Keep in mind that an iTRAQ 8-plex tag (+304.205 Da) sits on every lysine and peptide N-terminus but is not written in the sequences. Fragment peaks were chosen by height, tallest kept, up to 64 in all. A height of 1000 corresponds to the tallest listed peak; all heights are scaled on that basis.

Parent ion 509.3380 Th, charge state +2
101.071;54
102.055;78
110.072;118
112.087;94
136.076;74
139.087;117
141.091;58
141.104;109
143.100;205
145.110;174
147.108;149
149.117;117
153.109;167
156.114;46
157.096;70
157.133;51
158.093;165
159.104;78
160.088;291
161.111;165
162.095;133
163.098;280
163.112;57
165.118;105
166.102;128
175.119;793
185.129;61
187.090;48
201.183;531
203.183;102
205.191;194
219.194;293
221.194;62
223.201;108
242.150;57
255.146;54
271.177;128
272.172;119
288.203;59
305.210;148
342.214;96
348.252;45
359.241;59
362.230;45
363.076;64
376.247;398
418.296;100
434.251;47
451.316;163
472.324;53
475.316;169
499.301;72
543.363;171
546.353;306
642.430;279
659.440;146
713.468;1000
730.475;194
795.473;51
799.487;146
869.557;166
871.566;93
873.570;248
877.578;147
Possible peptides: {"AVAIALR": "strong, 95%"}
Molecular formula: C39[13C]7H84N13[15N]O11
Calculated mass: 1016.6649 Da
Error: -3.4 ppm
Intensity explained: 33%
Cleavages seen: 6 of 6
Measured neutral mass: 1016.661 Da
Order not fixed by the main ion series: none
Annotation:
mz,ion
175.119,y1
288.203,y2
359.241,y3
472.324,y4
543.363,y5
642.430,y6
376.247,b1
475.316,b2
546.353,b3
659.440,b4
730.475,b5
158.093,y1-NH3
271.177,y2-NH3
342.214,y3-NH3
348.252,a1
112.087,immonium R-NH3
305.210,whole tag

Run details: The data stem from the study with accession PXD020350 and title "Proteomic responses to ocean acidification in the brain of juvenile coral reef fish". Sample species: Acanthochromis polyacanthus. Sample conditions: material: whole brain; time: juvenile, 5 weeks old; extract: protein, tryptic peptides, SCX fractionated; mixed channels: control and elevated CO2 (short-term, long-term, inter-generational) for sensitive and tolerant parental phenotypes. Peptides were generated by digestion with trypsin. For these measurements the instrument was Q Exactive HF.